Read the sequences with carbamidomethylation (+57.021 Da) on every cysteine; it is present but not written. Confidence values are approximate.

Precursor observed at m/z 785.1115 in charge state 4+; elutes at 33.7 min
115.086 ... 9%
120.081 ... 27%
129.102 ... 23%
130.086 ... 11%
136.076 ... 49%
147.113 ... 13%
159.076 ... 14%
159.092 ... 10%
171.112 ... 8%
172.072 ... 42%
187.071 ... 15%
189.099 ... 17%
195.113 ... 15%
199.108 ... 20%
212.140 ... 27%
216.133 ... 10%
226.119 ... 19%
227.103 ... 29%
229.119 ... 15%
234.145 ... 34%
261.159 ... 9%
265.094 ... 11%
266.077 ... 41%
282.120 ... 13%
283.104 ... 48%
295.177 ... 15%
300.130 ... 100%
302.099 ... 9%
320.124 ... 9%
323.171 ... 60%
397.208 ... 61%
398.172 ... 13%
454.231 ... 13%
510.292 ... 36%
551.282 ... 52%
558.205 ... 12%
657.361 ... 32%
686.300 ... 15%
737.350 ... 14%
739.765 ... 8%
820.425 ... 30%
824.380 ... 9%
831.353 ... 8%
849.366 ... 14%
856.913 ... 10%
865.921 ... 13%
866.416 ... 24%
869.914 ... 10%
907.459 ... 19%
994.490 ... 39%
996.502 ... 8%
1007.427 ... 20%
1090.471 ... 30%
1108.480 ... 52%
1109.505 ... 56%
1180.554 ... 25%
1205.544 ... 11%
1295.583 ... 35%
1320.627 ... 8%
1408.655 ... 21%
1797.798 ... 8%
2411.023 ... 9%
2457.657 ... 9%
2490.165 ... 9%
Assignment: NGQPESEDKYGTTPPQLDADSSYFLYSK
Assignment confidence: confident
Modified residues: none; Chemical formula: C138H201N33O51; Calculated monoisotopic mass: 3136.4149 Da; Explained intensity: 74%; Bonds covered: 15 of 27; Measured neutral mass: 3136.417 Da; Residues whose order the peaks leave open: N1-G2, P4-T13, P14-Q16
Ion assignments: {"y1+": 147.113, "y2+": 234.145, "y3+": 397.208, "y3++": 199.108, "y4+": 510.292, "y5+": 657.361, "y6+": 820.425, "y7+": 907.459, "y7++": 454.231, "y8+": 994.490, "y9+": 1109.505, "y10+": 1180.554, "y11+": 1295.583, "y12+": 1408.655, "y15++": 865.921, "b2+": 172.072, "b3+": 300.130, "y1-H2O+": 129.102, "y1-NH3+": 130.086, "y2-H2O+": 216.133, "y15-H2O++": 856.913, "b3-H2O+": 282.120, "b3-NH3+": 283.104, "internal GT": 159.076, "internal DA": 187.071, "internal PP": 195.113, "internal QP": 226.119, "internal PE": 227.103, "internal LD": 229.119, "internal FL": 261.159, "internal DAD": 302.099, "internal PPQ": 323.171, "internal SYF": 398.172, "internal PPQLD": 551.282, "internal PESED": 558.205, "internal PESEDK": 686.300, "imm F": 120.081, "imm Y": 136.076, "y15++ 13C": 866.416}

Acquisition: The sample was digested using trypsin. Instrument for these spectra: Q Exactive.